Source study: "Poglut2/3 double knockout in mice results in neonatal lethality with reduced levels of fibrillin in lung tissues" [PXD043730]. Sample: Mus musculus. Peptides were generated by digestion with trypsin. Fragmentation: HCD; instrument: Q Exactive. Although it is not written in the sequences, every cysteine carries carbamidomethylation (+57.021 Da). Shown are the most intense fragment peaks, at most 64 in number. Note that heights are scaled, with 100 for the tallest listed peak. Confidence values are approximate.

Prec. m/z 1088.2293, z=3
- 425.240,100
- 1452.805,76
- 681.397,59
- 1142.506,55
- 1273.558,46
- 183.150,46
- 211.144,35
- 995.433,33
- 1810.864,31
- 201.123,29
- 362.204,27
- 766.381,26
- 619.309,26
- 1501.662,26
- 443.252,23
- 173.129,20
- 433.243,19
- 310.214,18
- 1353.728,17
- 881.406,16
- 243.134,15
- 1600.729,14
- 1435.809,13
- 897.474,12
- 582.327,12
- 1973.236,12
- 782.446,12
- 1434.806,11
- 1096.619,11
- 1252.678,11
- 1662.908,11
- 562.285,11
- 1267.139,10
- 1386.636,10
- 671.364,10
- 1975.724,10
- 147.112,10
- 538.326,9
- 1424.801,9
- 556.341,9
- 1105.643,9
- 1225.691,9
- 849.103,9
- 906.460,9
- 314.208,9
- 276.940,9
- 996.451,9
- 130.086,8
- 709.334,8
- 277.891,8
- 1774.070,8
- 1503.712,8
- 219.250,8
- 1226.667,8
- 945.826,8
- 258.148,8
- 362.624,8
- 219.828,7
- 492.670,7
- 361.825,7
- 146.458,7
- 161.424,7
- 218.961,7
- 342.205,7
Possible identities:
1. TVLEIDTPKVEQVPIVDIMFNDFGEASQK (confidence 0.99)
Mods: none
Chemical formula: C146H232N34O48S
Matched intensity: 81%
Bond coverage: 22 of 28
Protein: Collagen alpha-1(V) chain (Col5a1, O88207)
Position in protein: 1798-1826
Taxon: Mus musculus
Measured neutral mass: 3261.666 Da
Order taken from the database: T1-V2, T7-V10, P14-I15, S27-Q28
Peak assignments: y1 at 147.11 | y3 at 362.20 | y4 at 433.24 | y5 at 562.29 | y6 at 619.31 | y7 at 766.38 | y8 at 881.41 | y9 at 995.43 | y10 at 1142.51 | y11 at 1273.56 | y12 at 1386.64 | y13 at 1501.66 | y14 at 1600.73 | y16 at 1810.86 | b2 at 201.12 | b3 at 314.21 | b4 at 443.25 | b5 at 556.34 | b6 at 671.36 | b10 at 1096.62 | b11 at 1225.69 | b12 at 1353.73 | b13 at 1452.81 | b15 at 1662.91 | y1-17 at 130.09 | y2-17 at 258.15 | b4-18 at 425.24 | b5-18 at 538.33 | b13-18 at 1434.81 | a2 at 173.13 | a13 at 1424.80 | internal-PI-28 at 183.15 | internal-PI at 211.14 | internal-LE at 243.13 | internal-VPI at 310.21 | internal-VLE at 342.21 | internal-PKVEQ at 582.33 | internal-PKVEQV at 681.40 | b13-18 isotope at 1435.81